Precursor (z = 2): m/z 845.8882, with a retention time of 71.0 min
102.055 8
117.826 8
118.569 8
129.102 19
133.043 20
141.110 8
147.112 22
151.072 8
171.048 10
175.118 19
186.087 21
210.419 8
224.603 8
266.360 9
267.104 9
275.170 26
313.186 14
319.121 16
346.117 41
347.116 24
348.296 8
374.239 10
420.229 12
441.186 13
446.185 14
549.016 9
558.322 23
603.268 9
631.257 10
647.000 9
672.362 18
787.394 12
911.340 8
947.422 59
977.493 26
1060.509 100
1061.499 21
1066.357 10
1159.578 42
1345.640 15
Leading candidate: GQC(+57.02)WVLC(+57.02)DNPSVGAK, very high
Mods: carbamidomethylation on C3 and carbamidomethylation on C7; Formula: C71H111N21O23S2; Monoisotopic mass: 1689.7603 Da; Mass error: +0.9 ppm; Explained intensity: 68%; Bonds covered: 11 of 14; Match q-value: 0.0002; Protein's organism: Marchantia polymorpha; Precursor neutral mass: 1689.762 Da
Assigned peaks: 129.102 [y_1-H2O], 133.043 [immonium C(cam)], 147.112 [y_1], 186.087 [b_2], 275.170 [y_3], 319.121 [int C(+57.02)W-CO], 346.117 [b_3], 347.116 [int C(+57.02)W], 374.239 [y_4], 446.185 [int C(+57.02)WV], 558.322 [y_6], 603.268 [a_5], 631.257 [b_5], 672.362 [y_7], 787.394 [y_8], 947.422 [y_9], 1060.509 [y_10], 1159.578 [y_11], 1345.640 [y_12]

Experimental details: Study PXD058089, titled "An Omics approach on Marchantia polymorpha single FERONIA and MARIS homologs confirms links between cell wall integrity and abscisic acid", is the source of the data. Sample origin: Marchantia polymorpha. Sample conditions: run type: fraction series; material: thallus with rhizoids; pooled conditions: Tak-1, Tak-2, Mpfer-1, Mpmri-1; extract: strong cation exchange fractionation; fraction: SCX fraction 6. The protein sample was treated with trypsin for digestion. Instrument and fragmentation method: Q Exactive Plus, HCD.